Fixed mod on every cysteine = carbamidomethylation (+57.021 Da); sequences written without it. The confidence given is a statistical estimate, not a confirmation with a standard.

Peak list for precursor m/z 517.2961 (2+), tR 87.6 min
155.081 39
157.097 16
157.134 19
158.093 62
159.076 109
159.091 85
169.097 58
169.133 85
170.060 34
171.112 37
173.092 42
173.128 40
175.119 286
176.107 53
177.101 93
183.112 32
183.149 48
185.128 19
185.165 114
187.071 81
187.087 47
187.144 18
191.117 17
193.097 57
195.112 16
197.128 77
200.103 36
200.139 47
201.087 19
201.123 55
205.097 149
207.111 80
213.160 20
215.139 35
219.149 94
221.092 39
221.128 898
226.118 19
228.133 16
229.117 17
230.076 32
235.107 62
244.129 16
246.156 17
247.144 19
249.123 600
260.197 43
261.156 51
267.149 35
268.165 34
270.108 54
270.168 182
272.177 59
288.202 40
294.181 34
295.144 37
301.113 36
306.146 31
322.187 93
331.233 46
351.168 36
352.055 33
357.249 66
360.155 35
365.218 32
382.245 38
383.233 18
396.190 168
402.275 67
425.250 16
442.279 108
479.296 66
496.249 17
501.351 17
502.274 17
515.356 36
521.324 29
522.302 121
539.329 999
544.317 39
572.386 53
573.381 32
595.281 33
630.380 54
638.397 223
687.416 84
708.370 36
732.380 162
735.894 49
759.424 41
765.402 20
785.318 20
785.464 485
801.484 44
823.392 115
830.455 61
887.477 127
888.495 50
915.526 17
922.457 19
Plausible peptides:
1) TFFVPPVAR (prob. 0.99)
Modified residues: none; Calculated mass: 1032.5757 Da; Explained intensity: 56%; Bonds covered: 6 of 8; Source protein: site-specific DNA-methyltransferase (adenine-specific) (hsdM, Q5LPW6); Location: 85-93; Observed mass: 1032.578 Da
Assignments: y(1)-NH3 (158.093), int(VP-CO) (169.133), int(VA) (171.112), y(1) (175.119), int(PP) (195.112), int(VP) (197.128), int(FV-CO) (219.149), a(2) (221.128), y(2) (246.156), int(FV) (247.144), b(2) (249.123), int(FF-CO) (267.149), int(PVA) (268.165), y(5)^2 (270.168), int(VPP) (294.181), int(FF) (295.144), int(PPVA) (365.218), b(3) (396.190), y(4)-NH3 (425.250), y(4) (442.279), y(5)-NH3 (522.302), y(5) (539.329), y(6) (638.397), y(7) (785.464)
Further peaks fit a co-eluting peptide: FGAEDLAALK/2 at m/z 517.78, with b(2) (205.097), y(2) (260.197), y(3) (331.233), y(5) (515.356), y(6) (630.380), y(7) (759.424), y(8) (830.455), y(9) (887.477)

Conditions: Species listed for the study: Alteromonas macleodii and Ruegeria pomeroyi DSS-3. Conditions of this sample: strain: DSS-3; material: cells; medium: acetate. Cleaved with trypsin. Acquired on Orbitrap Fusion.